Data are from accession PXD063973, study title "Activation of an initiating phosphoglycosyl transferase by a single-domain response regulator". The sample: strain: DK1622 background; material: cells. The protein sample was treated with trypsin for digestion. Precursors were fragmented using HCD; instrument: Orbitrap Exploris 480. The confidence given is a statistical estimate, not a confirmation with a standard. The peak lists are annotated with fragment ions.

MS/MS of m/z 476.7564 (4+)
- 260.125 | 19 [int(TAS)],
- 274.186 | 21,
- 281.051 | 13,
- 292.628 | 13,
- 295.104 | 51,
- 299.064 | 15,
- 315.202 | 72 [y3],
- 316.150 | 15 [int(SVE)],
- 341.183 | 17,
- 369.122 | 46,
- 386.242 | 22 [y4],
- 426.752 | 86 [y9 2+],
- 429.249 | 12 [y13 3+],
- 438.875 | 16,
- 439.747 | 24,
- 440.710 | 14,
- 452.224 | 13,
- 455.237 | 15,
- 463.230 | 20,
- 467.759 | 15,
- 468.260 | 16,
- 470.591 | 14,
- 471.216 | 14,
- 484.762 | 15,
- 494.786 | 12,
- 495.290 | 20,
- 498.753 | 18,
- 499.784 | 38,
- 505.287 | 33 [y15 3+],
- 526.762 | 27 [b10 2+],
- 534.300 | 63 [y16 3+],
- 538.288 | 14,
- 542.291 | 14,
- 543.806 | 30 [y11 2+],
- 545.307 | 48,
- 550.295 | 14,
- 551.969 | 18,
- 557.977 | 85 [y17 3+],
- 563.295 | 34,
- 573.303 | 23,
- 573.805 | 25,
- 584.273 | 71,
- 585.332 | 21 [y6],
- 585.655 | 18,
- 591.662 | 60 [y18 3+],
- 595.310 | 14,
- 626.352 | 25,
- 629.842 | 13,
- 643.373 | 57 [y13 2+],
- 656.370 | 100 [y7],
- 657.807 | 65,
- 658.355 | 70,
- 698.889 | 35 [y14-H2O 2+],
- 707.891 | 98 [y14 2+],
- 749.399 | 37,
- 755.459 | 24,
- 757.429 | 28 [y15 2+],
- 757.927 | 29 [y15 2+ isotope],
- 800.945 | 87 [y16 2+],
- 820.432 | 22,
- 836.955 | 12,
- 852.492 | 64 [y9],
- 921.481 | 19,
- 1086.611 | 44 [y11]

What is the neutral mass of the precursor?
Mass (neutral) 1902.996 Da, computed as (m/z − 1.00728) × 4.

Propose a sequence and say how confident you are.
MTASVEAKPHPVAAQAPAK, high, 99%

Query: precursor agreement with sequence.
Referenced to the computed m/z of 476.7569, the error is -1.1 ppm.

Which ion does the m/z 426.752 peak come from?
m/z 426.752 is identified as y9 2+, representing the last 9 residues (PVAAQAPAK), charge 2+.

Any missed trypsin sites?
No site was missed.

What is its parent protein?
Type IV pilus secretin PilQ (pilQ, Q1D0B4), residues 154 to 172.